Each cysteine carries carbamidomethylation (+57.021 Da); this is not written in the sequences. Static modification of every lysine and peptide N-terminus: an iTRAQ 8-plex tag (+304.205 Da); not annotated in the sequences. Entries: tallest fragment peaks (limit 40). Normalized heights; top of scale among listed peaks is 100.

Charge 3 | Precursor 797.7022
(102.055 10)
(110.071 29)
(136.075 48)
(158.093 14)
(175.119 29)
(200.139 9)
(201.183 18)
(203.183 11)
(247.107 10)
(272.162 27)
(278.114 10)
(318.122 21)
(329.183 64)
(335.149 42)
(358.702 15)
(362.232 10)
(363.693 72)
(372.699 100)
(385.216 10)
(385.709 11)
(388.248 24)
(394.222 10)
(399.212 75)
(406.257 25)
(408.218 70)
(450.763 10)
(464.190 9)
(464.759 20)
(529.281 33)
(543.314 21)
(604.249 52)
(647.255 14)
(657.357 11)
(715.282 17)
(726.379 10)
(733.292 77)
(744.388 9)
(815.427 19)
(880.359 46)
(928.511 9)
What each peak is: imm. E (102.06); imm. H (110.07); imm. Y (136.08); y1-NH3+ (158.09); y1+ (175.12); b2++ (272.16); YN internal (278.11); y2-NH3+ (318.12); b3++ (329.18); y2+ (335.15); b4-H2O++ (363.69); b4++ (372.70); b5-H2O++ (399.21); b1+ (406.26); b5++ (408.22); y3+ (464.19); b6++ (464.76); b7++ (529.28); b2+ (543.31); y5-CH4SO+ (604.25); b3+ (657.36); b4-H2O+ (726.38); y6-CH4SO+ (733.29); b4+ (744.39); b5+ (815.43); y7-CH4SO+ (880.36); b6+ (928.51)
Possible peptides: {"THNSALEYNIFEGM[Oxidation]ECR": "99%"}
Modified residues: oxidation on M14
Intensity explained: 85%
Backbone bonds with an ion: 10 of 16
Stretches of unproven order: Y8-M14

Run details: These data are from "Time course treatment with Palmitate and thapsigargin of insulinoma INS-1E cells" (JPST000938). The specimen is from Rattus rattus. Experimental condition: material: INS-1E insulinoma cells; strain: INS-1E. Digestion of the proteins employed trypsin. The mass spectrometer used was LTQ Orbitrap Velos, with HCD as the fragmentation method.